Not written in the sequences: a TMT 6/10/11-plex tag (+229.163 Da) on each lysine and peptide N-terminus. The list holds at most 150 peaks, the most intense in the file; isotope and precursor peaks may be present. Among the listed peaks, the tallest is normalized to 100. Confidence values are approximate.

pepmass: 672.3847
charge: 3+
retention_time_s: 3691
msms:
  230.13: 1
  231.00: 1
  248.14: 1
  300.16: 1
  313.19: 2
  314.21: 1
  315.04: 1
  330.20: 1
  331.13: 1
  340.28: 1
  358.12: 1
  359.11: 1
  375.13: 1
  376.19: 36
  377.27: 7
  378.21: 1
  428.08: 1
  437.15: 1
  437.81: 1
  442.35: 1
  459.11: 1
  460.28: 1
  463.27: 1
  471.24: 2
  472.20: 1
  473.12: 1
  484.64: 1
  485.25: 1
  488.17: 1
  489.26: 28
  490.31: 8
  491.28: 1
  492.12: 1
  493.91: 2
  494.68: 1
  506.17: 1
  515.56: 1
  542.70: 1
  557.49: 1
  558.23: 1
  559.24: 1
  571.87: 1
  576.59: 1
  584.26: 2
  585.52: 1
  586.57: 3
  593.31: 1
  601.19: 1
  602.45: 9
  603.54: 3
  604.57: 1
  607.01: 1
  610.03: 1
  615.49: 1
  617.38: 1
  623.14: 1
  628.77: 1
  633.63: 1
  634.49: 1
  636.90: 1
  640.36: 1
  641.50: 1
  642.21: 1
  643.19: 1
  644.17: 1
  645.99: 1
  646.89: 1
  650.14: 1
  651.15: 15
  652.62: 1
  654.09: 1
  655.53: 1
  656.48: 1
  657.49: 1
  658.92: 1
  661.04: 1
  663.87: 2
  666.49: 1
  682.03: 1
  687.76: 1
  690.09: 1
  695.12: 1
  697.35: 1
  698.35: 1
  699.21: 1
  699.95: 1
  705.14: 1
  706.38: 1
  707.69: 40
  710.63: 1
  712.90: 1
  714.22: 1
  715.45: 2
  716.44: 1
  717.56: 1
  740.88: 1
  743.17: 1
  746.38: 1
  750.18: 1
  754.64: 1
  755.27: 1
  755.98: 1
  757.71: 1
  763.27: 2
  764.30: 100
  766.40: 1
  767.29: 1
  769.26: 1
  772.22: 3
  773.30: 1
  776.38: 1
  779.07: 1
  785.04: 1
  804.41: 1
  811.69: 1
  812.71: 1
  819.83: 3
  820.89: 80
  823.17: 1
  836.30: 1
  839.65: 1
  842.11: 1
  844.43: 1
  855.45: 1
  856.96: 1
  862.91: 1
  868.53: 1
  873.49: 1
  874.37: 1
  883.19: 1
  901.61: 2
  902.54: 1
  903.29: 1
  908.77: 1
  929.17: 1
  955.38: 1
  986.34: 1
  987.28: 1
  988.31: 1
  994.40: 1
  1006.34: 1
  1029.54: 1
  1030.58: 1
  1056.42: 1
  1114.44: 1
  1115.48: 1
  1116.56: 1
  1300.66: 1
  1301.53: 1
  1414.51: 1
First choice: GGDPSETLQGELILK
Posterior probability: 99%
Modified residues: only the fixed ones
Elemental formula: C83[13C]8H153N19[15N]2O29
Theoretical neutral mass: 2014.1352 Da
Matched intensity: 81%
Cleavages seen: 6 of 14
From protein: Rho guanine nucleotide exchange factor 18 (ARHGEF18, Q6ZSZ5)
Organism: Homo sapiens
Observed mass: 2014.132 Da
Order not fixed by the main ion series: G1-E6, T7-G10
Fragment ions: 376.19 y1, 489.26 y2, 602.45 y3, 715.45 y4, 772.22 b6, 586.57 b10(2+), 651.15 b11(2+), 707.69 b12(2+), 764.30 b13(2+), 820.89 b14(2+), 471.24 y2-18, 584.26 y3-18, 377.27 y1 isotope, 472.20 y2-18 isotope, 490.31 y2 isotope, 603.54 y3 isotope, 716.44 y4 isotope, 773.30 b6 isotope

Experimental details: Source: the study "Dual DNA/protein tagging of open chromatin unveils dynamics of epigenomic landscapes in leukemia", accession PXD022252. The sample was sourced from Homo sapiens. Experimental condition: material: nuclear lysate; extract: streptavidin enrichment of biotin-tagged chromatin proteins. Protein digestion was performed with trypsin. Note that the data were acquired on LTQ Orbitrap with CID fragmentation. Fragment tolerance: 0.5 m/z.